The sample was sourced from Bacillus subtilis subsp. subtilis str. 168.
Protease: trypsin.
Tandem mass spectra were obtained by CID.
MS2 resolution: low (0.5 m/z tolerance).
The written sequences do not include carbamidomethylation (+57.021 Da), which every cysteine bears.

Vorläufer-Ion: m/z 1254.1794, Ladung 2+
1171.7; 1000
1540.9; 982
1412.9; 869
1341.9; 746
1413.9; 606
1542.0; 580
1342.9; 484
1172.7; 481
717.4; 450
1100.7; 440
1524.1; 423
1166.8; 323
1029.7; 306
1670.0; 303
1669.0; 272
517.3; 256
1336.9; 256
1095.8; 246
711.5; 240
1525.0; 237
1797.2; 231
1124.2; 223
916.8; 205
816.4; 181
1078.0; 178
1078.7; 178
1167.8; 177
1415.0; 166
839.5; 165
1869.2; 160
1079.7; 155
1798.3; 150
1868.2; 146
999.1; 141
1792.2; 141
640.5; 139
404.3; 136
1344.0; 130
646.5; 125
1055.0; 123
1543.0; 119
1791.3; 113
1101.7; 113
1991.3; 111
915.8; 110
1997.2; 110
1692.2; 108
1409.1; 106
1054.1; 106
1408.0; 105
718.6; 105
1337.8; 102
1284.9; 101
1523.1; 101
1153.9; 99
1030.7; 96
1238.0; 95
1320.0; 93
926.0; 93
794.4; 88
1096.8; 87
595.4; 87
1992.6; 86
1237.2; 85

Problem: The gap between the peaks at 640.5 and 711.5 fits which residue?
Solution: The separation is 71.0, consistent with alanine (A) at residue mass 71.0.

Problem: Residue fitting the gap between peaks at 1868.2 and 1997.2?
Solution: Delta = 129.0; match: glutamate (E) (residue mass 129.0).

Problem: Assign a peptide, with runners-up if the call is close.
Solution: AIVVQEAQKQAGIAANVVAEINDR
Probability correct: 0.99

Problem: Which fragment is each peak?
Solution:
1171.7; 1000 y11+
1540.9; 982 y15+
1412.9; 869 y14+
1341.9; 746 y13+
1413.9; 606 y14+ isotope
1542.0; 580 y15+ isotope
1342.9; 484 y13+ isotope
1172.7; 481 y11+ isotope
717.4; 450 y6+
1100.7; 440 y10+
1524.1; 423 unassigned
1166.8; 323 b11+
1029.7; 306 y9+
1670.0; 303 y16+ isotope
1669.0; 272 y16+
517.3; 256 y4+
1336.9; 256 b13+
1095.8; 246 b10+
711.5; 240 b7+
1525.0; 237 unassigned
1797.2; 231 y17+
1124.2; 223 unassigned
916.8; 205 unassigned
816.4; 181 unassigned
1078.0; 178 unassigned
1078.7; 178 b10-NH3+
1167.8; 177 b11+ isotope
1415.0; 166 unassigned
839.5; 165 b8+
1869.2; 160 y18+ isotope
1079.7; 155 b10-NH3+ isotope
1798.3; 150 y17+ isotope
1868.2; 146 y18+
999.1; 141 y19++
1792.2; 141 unassigned
640.5; 139 b6+
404.3; 136 y3+
1344.0; 130 unassigned
646.5; 125 y5+
1055.0; 123 unassigned
1543.0; 119 unassigned
1791.3; 113 unassigned
1101.7; 113 y10+ isotope
1991.3; 111 b20+
915.8; 110 y8+
1997.2; 110 y19+
1692.2; 108 unassigned
1409.1; 106 b14+ isotope
1054.1; 106 unassigned
1408.0; 105 b14+
718.6; 105 y6+ isotope
1337.8; 102 b13+ isotope
1284.9; 101 y12+
1523.1; 101 unassigned
1153.9; 99 unassigned
1030.7; 96 y9+ isotope
1238.0; 95 unassigned
1320.0; 93 unassigned
926.0; 93 unassigned
794.4; 88 unassigned
1096.8; 87 b10+ isotope
595.4; 87 unassigned
1992.6; 86 unassigned
1237.2; 85 unassigned

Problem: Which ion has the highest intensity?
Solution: Identity of m/z 1171.7: y11+ - the last 11 residues (AANVVAEINDR), charge 1+.

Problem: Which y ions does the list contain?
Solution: y3, y4, y5, y6, y8, y9, y10, y11, y12, y13, y14, y15, y16, y17, y18 and y19.